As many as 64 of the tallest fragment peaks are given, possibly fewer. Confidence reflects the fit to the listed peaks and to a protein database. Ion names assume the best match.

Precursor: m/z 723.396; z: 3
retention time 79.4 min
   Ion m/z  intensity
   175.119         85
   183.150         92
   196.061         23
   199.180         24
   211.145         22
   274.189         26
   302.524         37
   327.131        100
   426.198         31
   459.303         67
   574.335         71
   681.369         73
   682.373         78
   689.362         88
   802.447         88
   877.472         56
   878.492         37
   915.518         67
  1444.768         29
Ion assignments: 327.131: internal-PND | 183.150: internal-LP-CO | 689.362: y6 | 802.447: y7 | 175.119: y1 | 574.335: y5 | 459.303: y4 | 915.518: y8 | 426.198: internal-PNDV | 1444.768: y13 | 274.189: y2 | 211.145: internal-LP
Likeliest peptide: GLPNDVKPGDFLLIDDGKVR
How sure: high, 90%
Elemental formula: C97H158N26O30
Share of listed intensity explained: 70%
Backbone bonds with an ion: 8 of 19
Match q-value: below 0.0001

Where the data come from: This one is from Microbacterium sp. LEw-1055. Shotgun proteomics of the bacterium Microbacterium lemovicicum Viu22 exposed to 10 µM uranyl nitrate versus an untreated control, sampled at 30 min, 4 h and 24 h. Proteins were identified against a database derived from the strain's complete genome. Enzyme: trypsin. Instrument used: Q Exactive HF.